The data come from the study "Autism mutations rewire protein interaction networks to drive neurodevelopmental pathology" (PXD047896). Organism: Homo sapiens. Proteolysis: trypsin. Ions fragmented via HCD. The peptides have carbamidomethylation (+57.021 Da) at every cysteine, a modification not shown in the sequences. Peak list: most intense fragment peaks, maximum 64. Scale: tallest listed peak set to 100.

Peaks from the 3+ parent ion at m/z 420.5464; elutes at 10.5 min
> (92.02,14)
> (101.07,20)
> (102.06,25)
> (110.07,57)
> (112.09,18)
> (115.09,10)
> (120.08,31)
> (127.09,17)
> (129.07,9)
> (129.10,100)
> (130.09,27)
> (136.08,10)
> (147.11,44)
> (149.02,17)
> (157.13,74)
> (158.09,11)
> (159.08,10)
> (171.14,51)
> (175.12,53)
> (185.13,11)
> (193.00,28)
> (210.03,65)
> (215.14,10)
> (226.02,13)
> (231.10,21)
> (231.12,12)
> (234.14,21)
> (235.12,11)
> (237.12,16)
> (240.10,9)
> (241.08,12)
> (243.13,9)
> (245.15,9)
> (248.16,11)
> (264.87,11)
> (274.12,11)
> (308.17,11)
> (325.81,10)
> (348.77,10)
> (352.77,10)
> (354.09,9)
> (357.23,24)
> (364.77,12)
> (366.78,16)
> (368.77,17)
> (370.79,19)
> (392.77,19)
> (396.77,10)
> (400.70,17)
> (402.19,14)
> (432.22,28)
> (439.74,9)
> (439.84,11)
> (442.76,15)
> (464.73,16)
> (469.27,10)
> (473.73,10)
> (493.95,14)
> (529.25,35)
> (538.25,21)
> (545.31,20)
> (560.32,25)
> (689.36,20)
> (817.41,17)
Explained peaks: 175.12 y1 +R; 432.22 y3 +QE; 560.32 y4 +K; 689.36 y5 +E; 817.41 y6 +Q; 473.73 y7 2+ +E; 538.25 y8 2+ +E; 185.13 b2 +AL; 158.09 y1-NH3; 400.70 y6-NH3 2+; 464.73 y7-H2O 2+; 529.25 y8-H2O 2+; 157.13 a2; 101.07 imm. Q; 102.06 imm. E; 112.09 imm. R-NH3
Proposed peptide: ALEEQEKQER [confident]
Formula: C51H86N16O21
Error: +1.6 ppm
Share of listed intensity explained: 30%
Protein's organism: Homo sapiens
Precursor neutral mass: 1258.617 Da